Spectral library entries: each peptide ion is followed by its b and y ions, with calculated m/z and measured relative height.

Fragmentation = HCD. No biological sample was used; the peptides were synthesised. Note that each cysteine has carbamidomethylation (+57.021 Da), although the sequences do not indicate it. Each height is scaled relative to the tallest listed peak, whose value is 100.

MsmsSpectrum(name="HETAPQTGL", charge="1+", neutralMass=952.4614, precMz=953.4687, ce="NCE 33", peakList=[
    (267.1088, 68, "b2"),
    (368.1565, 31, "b3"),
    (439.1936, 72, "b4"),
    (515.2824, 100, "y5")
])

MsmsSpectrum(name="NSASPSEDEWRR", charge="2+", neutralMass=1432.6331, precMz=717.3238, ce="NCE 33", peakList=[
    (175.1190, 72, "y1"),
    (202.0822, 100, "b2"),
    (273.1194, 60, "b3"),
    (331.2201, 3, "y2"),
    (360.1514, 35, "b4"),
    (445.7094, 3, "y6^2"),
    (517.2994, 29, "y3"),
    (537.7518, 77, "y8^2"),
    (581.2678, 49, "y9^2"),
    (616.7864, 40, "y10^2"),
    (646.3420, 74, "y4"),
    (660.3024, 31, "y11^2"),
    (761.3689, 23, "y5"),
    (788.3057, 10, "b8"),
    (890.4115, 2, "y6"),
    (977.4435, 4, "y7"),
    (1074.4963, 38, "y8"),
    (1161.5283, 14, "y9"),
    (1232.5654, 7, "y10"),
    (1259.5287, 17, "b11")
])

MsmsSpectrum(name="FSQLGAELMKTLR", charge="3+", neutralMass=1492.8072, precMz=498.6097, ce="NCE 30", peakList=[
    (175.1190, 18, "y1"),
    (235.1077, 26, "b2"),
    (288.2030, 7, "y2"),
    (381.2387, 6, "y6^2"),
    (389.2507, 13, "y3"),
    (445.7600, 8, "y7^2"),
    (476.2504, 5, "b4"),
    (481.2786, 12, "y8^2"),
    (509.7893, 100, "y9^2"),
    (517.3456, 18, "y4"),
    (566.3314, 86, "y10^2"),
    (630.3607, 17, "y11^2"),
    (648.3862, 28, "y5"),
    (673.8766, 57, "y12^2"),
    (761.4702, 16, "y6"),
    (890.5128, 16, "y7"),
    (961.5499, 7, "y8"),
    (1018.5714, 31, "y9"),
    (1131.6554, 10, "y10")
])

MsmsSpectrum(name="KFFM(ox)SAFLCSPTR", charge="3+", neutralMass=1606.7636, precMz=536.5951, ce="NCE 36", peakList=[
    (175.1190, 63, "y1"),
    (187.1133, 13, "y3^2"),
    (310.6447, 7, "y5^2"),
    (373.2194, 40, "y3"),
    (423.2391, 9, "b3"),
    (460.2514, 66, "y4"),
    (620.2820, 100, "y5"),
    (657.3065, 14, "b5"),
    (728.3436, 22, "b6"),
    (733.3661, 29, "y6"),
    (875.4120, 28, "b7"),
    (880.4346, 18, "y7")
])

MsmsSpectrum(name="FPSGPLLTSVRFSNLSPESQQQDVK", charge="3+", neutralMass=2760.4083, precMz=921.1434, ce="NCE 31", peakList=[
    (147.1128, 45, "y1"),
    (245.1284, 78, "b2"),
    (246.1812, 100, "y2"),
    (332.1605, 47, "b3"),
    (361.2082, 25, "y3"),
    (389.1819, 40, "b4"),
    (489.2667, 22, "y4"),
    (529.7593, 48, "y9^2"),
    (573.2753, 6, "y10^2"),
    (578.3297, 7, "b11^2"),
    (599.3188, 16, "b6"),
    (617.3253, 12, "y5"),
    (695.3799, 6, "b13^2"),
    (712.4028, 17, "b7"),
    (745.3839, 12, "y6"),
    (752.4014, 8, "b14^2"),
    (808.9434, 12, "b15^2"),
    (832.4159, 28, "y7"),
    (852.4594, 24, "b16^2"),
    (881.9396, 6, "y15^2"),
    (931.4738, 8, "y16^2"),
    (961.4585, 10, "y8"),
    (965.5071, 10, "b18^2"),
    (974.9898, 22, "y17^2"),
    (1025.5137, 57, "y18^2"),
    (1058.5112, 96, "y9"),
    (1082.0557, 34, "y19^2"),
    (1137.0817, 9, "b21^2"),
    (1138.5977, 8, "y20^2"),
    (1145.5433, 32, "y10"),
    (1187.1240, 34, "y21^2"),
    (1215.6348, 32, "y22^2"),
    (1258.6244, 11, "b23^2"),
    (1258.6273, 11, "y11"),
    (1259.1508, 70, "y23^2"),
    (1308.1587, 31, "b24^2")
])